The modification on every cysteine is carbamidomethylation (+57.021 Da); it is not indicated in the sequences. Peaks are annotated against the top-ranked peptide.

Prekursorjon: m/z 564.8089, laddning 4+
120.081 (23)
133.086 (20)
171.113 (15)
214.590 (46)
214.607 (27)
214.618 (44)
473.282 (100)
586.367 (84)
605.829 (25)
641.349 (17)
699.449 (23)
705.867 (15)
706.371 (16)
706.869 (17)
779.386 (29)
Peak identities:
- y4, 473.28
- y5 +L, 586.37
- y6 +L, 699.45
- b12++, 605.83
- b13++ +A, 641.35
- b14++ +E, 705.87
- b15++ +M(+15.99), 779.39
- int GI, 171.11
- b14++ isotope, 706.37
- b14++ 2nd isotope, 706.87
Suggested sequence: RGVNADKVGIEAAEM(+15.99)LLANLR
Conf.: very likely, 90%
Close rivals: none close
PTMs: oxidation on M15 | Precursor mass error: +0.4 ppm | Share of listed intensity explained: 68% | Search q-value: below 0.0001 | From protein: RNA 3'-terminal phosphate cyclase (RtcA, Q9D7H3) | Residues: 266-286 | Neutral mass: 2255.206 Da

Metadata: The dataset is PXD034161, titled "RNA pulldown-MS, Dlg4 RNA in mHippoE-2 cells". Taxon: Mus musculus. The sample: strain: mHippoE-2; material: hippocampal cell line lysate; extract: RNA pulldown, streptavidin-agarose, biotin elution. Enzymatic digestion was performed using trypsin. MS/MS acquired on Q Exactive HF.